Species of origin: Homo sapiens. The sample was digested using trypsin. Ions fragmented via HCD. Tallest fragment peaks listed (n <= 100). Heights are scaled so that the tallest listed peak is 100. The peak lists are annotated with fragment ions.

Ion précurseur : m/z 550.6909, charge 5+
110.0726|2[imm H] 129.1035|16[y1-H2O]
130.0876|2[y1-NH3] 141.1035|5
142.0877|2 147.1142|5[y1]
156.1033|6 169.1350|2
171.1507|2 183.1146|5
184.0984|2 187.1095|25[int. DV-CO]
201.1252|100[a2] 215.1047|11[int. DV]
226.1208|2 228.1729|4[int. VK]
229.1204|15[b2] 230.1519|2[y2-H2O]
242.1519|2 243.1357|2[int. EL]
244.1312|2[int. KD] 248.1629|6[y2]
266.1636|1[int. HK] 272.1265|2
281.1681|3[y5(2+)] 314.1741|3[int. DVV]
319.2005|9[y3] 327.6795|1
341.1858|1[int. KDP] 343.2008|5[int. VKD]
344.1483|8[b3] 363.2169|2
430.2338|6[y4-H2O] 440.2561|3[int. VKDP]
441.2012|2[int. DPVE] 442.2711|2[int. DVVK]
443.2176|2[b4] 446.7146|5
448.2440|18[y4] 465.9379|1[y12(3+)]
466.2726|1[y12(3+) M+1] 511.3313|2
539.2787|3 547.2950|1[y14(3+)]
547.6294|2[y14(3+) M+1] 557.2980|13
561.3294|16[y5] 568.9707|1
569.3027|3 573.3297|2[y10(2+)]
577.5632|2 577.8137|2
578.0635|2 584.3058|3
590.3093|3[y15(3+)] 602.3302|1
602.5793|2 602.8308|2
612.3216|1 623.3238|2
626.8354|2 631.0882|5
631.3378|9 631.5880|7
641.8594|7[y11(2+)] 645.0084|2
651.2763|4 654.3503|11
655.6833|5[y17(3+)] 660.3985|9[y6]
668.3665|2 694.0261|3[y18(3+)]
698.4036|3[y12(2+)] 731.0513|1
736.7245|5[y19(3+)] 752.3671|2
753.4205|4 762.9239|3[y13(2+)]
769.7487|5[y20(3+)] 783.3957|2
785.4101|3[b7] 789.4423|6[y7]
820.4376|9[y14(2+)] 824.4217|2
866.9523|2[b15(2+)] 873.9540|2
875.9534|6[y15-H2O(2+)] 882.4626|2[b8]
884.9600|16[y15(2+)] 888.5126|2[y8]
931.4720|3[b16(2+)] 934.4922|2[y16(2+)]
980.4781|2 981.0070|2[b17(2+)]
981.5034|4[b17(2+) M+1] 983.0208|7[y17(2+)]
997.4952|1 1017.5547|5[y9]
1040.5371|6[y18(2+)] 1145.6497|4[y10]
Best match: DIDVVKDPVEDELHKEVEVIEATK 99%
PTMs: none
Calculated monoisotopic mass: 2748.4069 Da
Precursor mass error: +4.1 ppm
Explained intensity: 75%
Cleavages seen: 22 of 23
From protein: Tektin-2 (TEKT2, Q9UIF3)
Protein positions: 125-148
Taxon: Homo sapiens
Measured neutral mass: 2748.418 Da
Stretches of unproven order: D1-I2